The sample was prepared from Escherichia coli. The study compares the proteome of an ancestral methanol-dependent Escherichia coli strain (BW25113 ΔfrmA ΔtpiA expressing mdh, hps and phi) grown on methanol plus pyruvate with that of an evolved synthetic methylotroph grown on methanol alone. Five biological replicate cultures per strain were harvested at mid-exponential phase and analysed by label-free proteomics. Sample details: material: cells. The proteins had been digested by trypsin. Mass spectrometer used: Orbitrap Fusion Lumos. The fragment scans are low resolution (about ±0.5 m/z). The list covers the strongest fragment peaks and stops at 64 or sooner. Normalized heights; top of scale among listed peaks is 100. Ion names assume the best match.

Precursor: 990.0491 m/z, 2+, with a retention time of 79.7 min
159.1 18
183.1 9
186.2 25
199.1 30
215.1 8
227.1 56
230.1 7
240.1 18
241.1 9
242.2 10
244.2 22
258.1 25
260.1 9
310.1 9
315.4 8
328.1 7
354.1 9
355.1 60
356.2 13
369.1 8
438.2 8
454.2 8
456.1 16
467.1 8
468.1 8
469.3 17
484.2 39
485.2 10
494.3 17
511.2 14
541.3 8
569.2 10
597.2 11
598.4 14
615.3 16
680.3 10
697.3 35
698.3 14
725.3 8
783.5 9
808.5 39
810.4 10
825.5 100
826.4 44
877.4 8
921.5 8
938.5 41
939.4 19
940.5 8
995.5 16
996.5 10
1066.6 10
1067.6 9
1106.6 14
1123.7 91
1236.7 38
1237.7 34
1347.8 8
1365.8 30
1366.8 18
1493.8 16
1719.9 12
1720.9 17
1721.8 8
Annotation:
y3	315.4
y6	615.3
y8	825.5
y9	938.5
y10	1066.6
y11	1123.7
y12	1236.7
y13	1365.8
y14	1493.8
y16	1719.9
b2	159.1
b3	260.1
y4-NH3	454.2
y5-NH3	541.3
y6-NH3	598.4
y8-NH3	808.5
y9-NH3	921.5
y11-NH3	1106.6
b3-H2O	242.2
b5-H2O	468.1
b6-NH3	597.2
b7-H2O	725.3
y13-H2O or b13-NH3	1347.8
y8 M+1	826.4
y9 M+1	939.4
y12 M+1	1237.7
y13 M+1	1366.8
Likeliest peptide: SATPEQELGKLPLGSRPAK
Confidence: 98%
Other possibilities: n/a
PTMs: none | Calculated mass: 1978.0847 Da | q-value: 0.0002 | Protein: Phosphoenolpyruvate carboxylase (ppc, Q8X743) | Taxon: Escherichia coli | Order not fixed by the main ion series: S1-A2, P4-E5, P12-L13, G14-R16, P17-K19